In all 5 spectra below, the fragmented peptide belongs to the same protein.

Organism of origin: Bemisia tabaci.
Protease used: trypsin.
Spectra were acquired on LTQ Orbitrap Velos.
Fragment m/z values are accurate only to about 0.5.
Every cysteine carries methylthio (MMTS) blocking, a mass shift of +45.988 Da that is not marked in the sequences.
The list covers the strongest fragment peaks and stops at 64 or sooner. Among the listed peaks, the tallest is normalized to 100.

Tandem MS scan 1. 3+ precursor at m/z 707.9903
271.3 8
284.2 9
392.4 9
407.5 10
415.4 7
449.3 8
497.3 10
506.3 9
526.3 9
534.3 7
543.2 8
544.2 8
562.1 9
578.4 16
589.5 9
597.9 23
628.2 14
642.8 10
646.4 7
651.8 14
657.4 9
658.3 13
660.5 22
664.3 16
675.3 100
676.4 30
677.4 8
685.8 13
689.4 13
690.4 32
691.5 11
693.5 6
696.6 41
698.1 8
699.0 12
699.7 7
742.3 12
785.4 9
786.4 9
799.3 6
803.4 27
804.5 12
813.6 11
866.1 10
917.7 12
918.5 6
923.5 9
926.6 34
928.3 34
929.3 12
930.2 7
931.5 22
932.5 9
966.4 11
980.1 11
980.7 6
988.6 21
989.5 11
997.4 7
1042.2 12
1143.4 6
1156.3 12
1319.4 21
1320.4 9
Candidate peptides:
#1 NRPEMNGENNYKPWMNK - firm
Ion assignments: 497.3 -> b4 | 597.9 -> y9^2+ | 628.2 -> b5 | 660.5 -> b11^2+ | 675.3 -> y5 | 676.4 -> y5 isotope | 690.4 -> y11^2+ | 742.3 -> b6 | 785.4 -> y6-H2O | 799.3 -> b7 | 803.4 -> y6 | 804.5 -> y6 isotope | 813.6 -> y13^2+ | 866.1 -> b14^2+ | 926.6 -> y15^2+ | 928.3 -> b8 | 929.3 -> b8 isotope | 931.5 -> b15^2+ | 966.4 -> y7 | 988.6 -> b16^2+ | 1042.2 -> b9 | 1156.3 -> b10 | 1319.4 -> b11 | 1320.4 -> b11 isotope

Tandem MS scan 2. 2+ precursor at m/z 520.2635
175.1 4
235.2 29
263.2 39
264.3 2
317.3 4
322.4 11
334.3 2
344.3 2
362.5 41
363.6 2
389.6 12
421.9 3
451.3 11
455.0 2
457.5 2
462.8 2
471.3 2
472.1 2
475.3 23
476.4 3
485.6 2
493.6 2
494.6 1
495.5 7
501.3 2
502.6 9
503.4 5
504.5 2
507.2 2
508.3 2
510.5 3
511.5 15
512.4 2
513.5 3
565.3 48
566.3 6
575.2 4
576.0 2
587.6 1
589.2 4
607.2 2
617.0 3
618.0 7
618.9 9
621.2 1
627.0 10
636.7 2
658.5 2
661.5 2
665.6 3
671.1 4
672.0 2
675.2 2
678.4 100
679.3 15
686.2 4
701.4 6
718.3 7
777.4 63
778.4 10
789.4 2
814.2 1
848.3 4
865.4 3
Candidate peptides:
#1 DFVLNEFR - firm
Ion assignments: 175.1 -> y1 | 235.2 -> a2 | 263.2 -> b2 | 322.4 -> y2 | 344.3 -> b3-H2O | 362.5 -> b3 | 363.6 -> b3 isotope | 389.6 -> y6^2+ | 451.3 -> y3 | 462.8 -> y7^2+ | 475.3 -> b4 | 476.4 -> b4 isotope | 511.5 -> prec-H2O^2+ | 565.3 -> y4 | 566.3 -> y4 isotope | 589.2 -> b5 | 661.5 -> y5-NH3 | 678.4 -> y5 | 679.3 -> y5 isotope | 701.4 -> b6-NH3 | 718.3 -> b6 | 777.4 -> y6 | 778.4 -> y6 isotope | 848.3 -> b7-NH3 | 865.4 -> b7

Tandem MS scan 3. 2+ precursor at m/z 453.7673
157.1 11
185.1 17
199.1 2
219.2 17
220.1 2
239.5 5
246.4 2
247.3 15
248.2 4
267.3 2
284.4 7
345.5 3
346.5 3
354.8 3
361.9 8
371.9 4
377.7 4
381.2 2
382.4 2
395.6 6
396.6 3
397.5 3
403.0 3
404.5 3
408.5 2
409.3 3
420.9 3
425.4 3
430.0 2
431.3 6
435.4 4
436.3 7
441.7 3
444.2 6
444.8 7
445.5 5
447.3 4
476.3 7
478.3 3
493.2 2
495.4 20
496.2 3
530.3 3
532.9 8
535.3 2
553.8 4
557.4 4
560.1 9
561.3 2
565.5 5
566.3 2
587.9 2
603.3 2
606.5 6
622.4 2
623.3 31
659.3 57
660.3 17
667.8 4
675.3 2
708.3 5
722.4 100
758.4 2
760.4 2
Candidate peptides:
#1 AIVFVETK - firm
Ion assignments: 157.1 -> a2 | 185.1 -> b2 | 361.9 -> y6^2+ | 431.3 -> b4 | 476.3 -> y4 | 530.3 -> b5 | 623.3 -> y5 | 659.3 -> b6 | 660.3 -> b6 isotope | 722.4 -> y6 | 760.4 -> b7

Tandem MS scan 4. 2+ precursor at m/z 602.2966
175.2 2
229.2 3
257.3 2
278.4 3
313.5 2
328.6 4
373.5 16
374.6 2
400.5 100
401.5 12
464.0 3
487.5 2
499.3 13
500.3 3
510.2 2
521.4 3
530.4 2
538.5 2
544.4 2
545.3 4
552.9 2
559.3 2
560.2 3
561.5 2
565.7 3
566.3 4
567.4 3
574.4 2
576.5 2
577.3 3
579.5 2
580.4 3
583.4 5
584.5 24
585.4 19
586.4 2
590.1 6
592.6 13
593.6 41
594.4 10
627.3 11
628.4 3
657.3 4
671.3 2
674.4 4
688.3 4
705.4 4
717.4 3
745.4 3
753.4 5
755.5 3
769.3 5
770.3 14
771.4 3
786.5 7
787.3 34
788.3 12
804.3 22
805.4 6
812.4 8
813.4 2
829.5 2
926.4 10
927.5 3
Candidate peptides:
#1 YNNGQQVPQR - firm
Ion assignments: 175.2 -> y1 | 400.5 -> y3 | 401.5 -> y3 isotope | 499.3 -> y4 | 500.3 -> y4 isotope | 560.2 -> b5-NH3 | 577.3 -> b5 | 593.6 -> prec-H2O^2+ | 627.3 -> y5 | 628.4 -> y5 isotope | 688.3 -> b6-NH3 | 705.4 -> b6 | 755.5 -> y6 | 787.3 -> b7-NH3 | 788.3 -> b7-NH3 isotope | 804.3 -> b7 | 805.4 -> b7 isotope | 812.4 -> y7 | 813.4 -> y7 isotope | 926.4 -> y8 | 927.5 -> y8 isotope

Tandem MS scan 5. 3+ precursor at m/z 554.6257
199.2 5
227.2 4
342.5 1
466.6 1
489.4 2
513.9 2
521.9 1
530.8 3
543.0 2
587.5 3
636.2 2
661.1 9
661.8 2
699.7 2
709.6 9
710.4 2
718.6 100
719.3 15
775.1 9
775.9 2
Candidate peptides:
#1 LLDFLEHGTFNLSR - firm
Ion assignments: 199.2 -> a2 | 227.2 -> b2 | 513.9 -> b9^2+ | 530.8 -> y9^2+ | 661.1 -> y11^2+ | 709.6 -> y12-H2O^2+ | 718.6 -> y12^2+ | 775.1 -> y13^2+

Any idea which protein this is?
RNA helicase (BEMITA_LOCUS7489, A0A9P0AC14).

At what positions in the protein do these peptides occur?
LLDFLEHGTFNLSR (245-258), AIVFVETK (361-368), DFVLNEFR (398-405), NRPEMNGENNYKPWMNK (509-525), YNNGQQVPQR (555-564).

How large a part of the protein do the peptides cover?
Of 745 residues, they cover 57 (8%).